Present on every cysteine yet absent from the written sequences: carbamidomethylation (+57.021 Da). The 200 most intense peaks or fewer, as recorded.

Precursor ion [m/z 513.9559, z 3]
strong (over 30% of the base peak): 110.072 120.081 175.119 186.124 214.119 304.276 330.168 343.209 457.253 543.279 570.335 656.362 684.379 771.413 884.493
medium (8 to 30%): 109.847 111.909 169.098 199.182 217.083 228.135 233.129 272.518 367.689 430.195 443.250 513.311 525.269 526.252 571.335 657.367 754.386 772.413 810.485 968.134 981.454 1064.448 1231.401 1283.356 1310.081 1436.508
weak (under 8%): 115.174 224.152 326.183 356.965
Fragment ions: y1 = 175.119, y3 = 343.209, y4 = 457.253, y5 = 570.335, y6 = 684.379, y7 = 771.413, y8 = 884.493, b2 = 214.119, b4 = 430.195, b5 = 543.279, b6 = 656.362, y3-NH3 = 326.183, y7-NH3 = 754.386, b5-H2O = 525.269, b5-NH3 = 526.252, a2 = 186.124, int PA = 169.098, int SE = 217.083, int NL = 228.135, int SEL = 330.168, int SELI = 443.250, y5 13C = 571.335, b6 13C = 657.367, y7 13C = 772.413
Sequences that fit:
#1 NVSELIISNLNPAR, probability 99%
Mods: none | Calculated mass: 1538.8417 Da | Source protein: Zinc finger protein 567 (ZNF567, Q8N184) | Organism: Homo sapiens | Measured neutral mass: 1538.846 Da | Order taken from the database: N1-V2, S3-E4, P12-A13

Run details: Sample from Homo sapiens. Recorded for this sample: strain: U2OS; material: cells; method: Q Exactive HF; fraction: F6. Peptides were generated by digestion with trypsin. Fragmented by HCD.